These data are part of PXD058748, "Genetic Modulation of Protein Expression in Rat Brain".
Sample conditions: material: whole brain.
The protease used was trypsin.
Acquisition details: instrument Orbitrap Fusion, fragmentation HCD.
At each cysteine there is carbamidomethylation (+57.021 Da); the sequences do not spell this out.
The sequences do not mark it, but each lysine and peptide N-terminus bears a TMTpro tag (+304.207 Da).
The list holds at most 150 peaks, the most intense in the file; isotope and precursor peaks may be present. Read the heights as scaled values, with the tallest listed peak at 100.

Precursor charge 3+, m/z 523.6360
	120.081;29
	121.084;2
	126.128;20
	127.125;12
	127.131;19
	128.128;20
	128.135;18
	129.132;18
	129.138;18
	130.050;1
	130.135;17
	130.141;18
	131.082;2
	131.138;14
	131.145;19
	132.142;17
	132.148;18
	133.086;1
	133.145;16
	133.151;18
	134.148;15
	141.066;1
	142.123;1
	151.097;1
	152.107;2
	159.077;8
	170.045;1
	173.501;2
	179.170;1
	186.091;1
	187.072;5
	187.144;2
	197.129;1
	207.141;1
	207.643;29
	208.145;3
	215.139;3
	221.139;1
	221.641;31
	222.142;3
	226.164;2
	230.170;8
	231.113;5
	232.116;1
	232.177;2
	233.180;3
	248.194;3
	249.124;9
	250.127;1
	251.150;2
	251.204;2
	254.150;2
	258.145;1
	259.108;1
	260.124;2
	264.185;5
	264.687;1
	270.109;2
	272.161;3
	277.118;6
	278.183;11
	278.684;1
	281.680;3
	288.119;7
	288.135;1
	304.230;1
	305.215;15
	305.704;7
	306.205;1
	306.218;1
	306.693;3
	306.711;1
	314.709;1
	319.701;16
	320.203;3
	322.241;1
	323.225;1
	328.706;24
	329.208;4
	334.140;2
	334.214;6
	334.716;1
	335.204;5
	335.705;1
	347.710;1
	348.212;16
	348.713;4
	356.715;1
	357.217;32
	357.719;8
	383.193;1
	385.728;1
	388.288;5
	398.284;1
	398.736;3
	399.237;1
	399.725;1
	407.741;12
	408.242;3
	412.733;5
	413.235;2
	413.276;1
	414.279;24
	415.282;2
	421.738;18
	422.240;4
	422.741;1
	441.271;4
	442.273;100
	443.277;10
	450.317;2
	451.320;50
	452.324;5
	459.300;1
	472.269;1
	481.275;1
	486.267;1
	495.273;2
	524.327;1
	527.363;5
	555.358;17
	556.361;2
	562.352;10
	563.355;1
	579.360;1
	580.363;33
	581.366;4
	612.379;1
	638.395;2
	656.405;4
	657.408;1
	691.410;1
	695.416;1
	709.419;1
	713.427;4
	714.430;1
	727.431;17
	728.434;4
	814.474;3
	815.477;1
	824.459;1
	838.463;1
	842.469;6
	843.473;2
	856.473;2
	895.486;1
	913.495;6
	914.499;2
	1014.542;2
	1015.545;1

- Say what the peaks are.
  120.081 -> F immonium; 121.084 -> F immonium isotope; 126.128 -> reporter; 127.125 -> reporter; 127.131 -> reporter; 128.128 -> reporter; 128.135 -> reporter; 129.132 -> reporter; 129.138 -> reporter; 130.135 -> reporter; 130.141 -> reporter; 131.082 -> int(TG-CO); 131.138 -> reporter; 131.145 -> reporter; 132.142 -> reporter; 132.148 -> reporter; 133.145 -> reporter; 133.151 -> reporter; 134.148 -> reporter; 141.066 -> int(TG-H2O); 159.077 -> int(TG); 187.072 -> int(GE); 187.144 -> int(LT-CO); 197.129 -> int(LT-H2O); 215.139 -> int(LT); 221.641 -> b1^2+; 222.142 -> b1^2+ isotope; 226.164 -> y1^2+; 249.124 -> int(EF-CO); 250.127 -> int(EF-CO) isotope; 254.150 -> int(LTG-H2O); 259.108 -> int(EF-H2O); 270.109 -> int(TGE-H2O); 272.161 -> int(LTG); 277.118 -> int(EF); 278.183 -> b2^2+; 278.684 -> b2^2+ isotope; 281.680 -> y2-H2O^2+; 288.119 -> int(TGE); 305.215 -> intact tag; 306.218 -> intact tag isotope; 319.701 -> b3-H2O^2+; 320.203 -> b3-H2O^2+ isotope; 328.706 -> b3^2+; 329.208 -> b3^2+ isotope; 334.140 -> int(GEF); 348.212 -> b4-H2O^2+; 348.713 -> b4-H2O^2+ isotope; 357.217 -> b4^2+; 357.719 -> b4^2+ isotope; 412.733 -> b5-H2O^2+; 413.235 -> b5-H2O^2+ isotope; 414.279 -> a1; 415.282 -> a1 isotope; 421.738 -> b5^2+; 422.240 -> b5^2+ isotope; 422.741 -> b5^2+ 2nd isotope; 442.273 -> b1; 443.277 -> b1 isotope; 451.320 -> y1; 452.324 -> y1 isotope; 486.267 -> b6-H2O^2+; 495.273 -> b6^2+; 527.363 -> a2; 555.358 -> b2; 556.361 -> b2 isotope; 562.352 -> y2-H2O; 563.355 -> y2-H2O isotope; 580.363 -> y2; 581.366 -> y2 isotope; 638.395 -> b3-H2O; 656.405 -> b3; 657.408 -> b3 isotope; 695.416 -> b4-H2O; 709.419 -> y3-H2O; 713.427 -> b4; 714.430 -> b4 isotope; 727.431 -> y3; 728.434 -> y3 isotope; 814.474 -> a5; 815.477 -> a5 isotope; 824.459 -> b5-H2O; 838.463 -> y4-H2O; 842.469 -> b5; 843.473 -> b5 isotope; 856.473 -> y4; 895.486 -> y5-H2O; 913.495 -> y5; 914.499 -> y5 isotope; 1014.542 -> y6; 1015.545 -> y6 isotope

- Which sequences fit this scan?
  HLTGEFEK, probability 0.99